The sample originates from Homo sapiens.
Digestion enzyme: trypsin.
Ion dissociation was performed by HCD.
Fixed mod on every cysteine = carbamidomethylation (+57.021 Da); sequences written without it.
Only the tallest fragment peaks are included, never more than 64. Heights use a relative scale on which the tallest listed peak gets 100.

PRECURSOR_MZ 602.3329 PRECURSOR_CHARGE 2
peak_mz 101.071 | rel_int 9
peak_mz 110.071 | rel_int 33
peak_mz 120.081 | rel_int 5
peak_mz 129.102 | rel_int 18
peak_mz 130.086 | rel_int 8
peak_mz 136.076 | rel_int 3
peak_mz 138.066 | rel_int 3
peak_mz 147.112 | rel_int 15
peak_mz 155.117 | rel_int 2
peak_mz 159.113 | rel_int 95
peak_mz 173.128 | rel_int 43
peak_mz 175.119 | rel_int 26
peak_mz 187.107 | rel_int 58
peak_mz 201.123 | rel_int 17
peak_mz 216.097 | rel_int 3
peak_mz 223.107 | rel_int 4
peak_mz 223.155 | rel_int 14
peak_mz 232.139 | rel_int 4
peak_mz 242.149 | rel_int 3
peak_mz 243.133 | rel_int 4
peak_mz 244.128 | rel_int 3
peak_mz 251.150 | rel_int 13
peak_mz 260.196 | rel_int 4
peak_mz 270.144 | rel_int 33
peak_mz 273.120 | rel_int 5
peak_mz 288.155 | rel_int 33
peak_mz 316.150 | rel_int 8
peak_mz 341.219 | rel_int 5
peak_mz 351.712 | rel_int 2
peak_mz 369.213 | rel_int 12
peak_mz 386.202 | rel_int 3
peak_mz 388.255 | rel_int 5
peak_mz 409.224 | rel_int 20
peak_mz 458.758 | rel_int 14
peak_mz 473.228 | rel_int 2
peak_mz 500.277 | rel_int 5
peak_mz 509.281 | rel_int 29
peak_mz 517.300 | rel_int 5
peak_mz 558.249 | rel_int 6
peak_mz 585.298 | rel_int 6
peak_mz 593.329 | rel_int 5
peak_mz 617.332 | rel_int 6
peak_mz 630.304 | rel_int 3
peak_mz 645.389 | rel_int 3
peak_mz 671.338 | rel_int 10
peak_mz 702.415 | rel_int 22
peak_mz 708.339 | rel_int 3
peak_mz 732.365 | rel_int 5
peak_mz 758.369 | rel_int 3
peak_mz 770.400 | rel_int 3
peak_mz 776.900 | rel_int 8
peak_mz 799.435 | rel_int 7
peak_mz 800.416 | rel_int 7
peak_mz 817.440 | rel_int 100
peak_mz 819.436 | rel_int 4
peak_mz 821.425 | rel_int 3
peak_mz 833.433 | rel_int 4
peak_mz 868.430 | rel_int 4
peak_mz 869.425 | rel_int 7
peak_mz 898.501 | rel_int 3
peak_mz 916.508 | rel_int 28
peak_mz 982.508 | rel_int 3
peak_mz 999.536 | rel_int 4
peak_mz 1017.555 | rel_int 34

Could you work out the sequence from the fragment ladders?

The neutral mass of the precursor (m/z 602.3329, 2+) is 1202.651 Da.

We read the y series from the C-terminus, starting from water plus a proton (19.018):
y1 147.112: +128.094 = K
y2 260.196: +113.084 = L/I
y3 388.255: +128.059 = Q
y4 517.300: +129.045 = E
y5 645.389: +128.089 = K
y6 702.415: +57.026 = G
y7 817.440: +115.025 = a gap consistent with D
y8 916.508: +99.068 = V
y9 1017.555: +101.047 = T
From the last y ion up to MH+: 186.10 = a gap that fits S + V (order open)

The b ions, taken from the N-terminus, build up from a proton (1.007):
b2 187.107: +186.100 = a gap that fits S + V (order open)
b3 288.155: +101.048 = T

Together the steps give (186.100 Da)TV(115.025 Da)GKEQLK, with each open stretch written as its mass. Each L may be isoleucine.

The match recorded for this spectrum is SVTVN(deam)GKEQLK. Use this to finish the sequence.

The gap of 186.100 is SV, calculated 186.100.
The gap of 115.025 is N(deam), calculated 115.027.
The whole peptide comes to 1202.651 Da, against 1202.651 measured.

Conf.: 99%
Peak identities:
| m/z | ion |
|---|---|
| 101.071 | immonium Q |
| 129.102 | y1-H2O |
| 130.086 | y1-NH3 |
| 147.112 | y1 |
| 159.113 | a2 |
| 173.128 | int VT-CO |
| 187.107 | b2 |
| 201.123 | int VT |
| 242.149 | int QL |
| 260.196 | y2 |
| 270.144 | b3-H2O |
| 288.155 | b3 |
| 316.150 | int TVN(deam) |
| 351.712 | y6^2 |
| 369.213 | b4-H2O |
| 386.202 | int KEQ |
| 388.255 | y3 |
| 409.224 | y7^2 |
| 458.758 | y8^2 |
| 509.281 | y9^2 |
| 517.300 | y4 |
| 593.329 | precursor-H2O^2 |
| 645.389 | y5 |
| 702.415 | y6 |
| 799.435 | y7-H2O |
| 800.416 | y7-NH3 |
| 817.440 | y7 |
| 898.501 | y8-H2O |
| 916.508 | y8 |
| 1017.555 | y9 |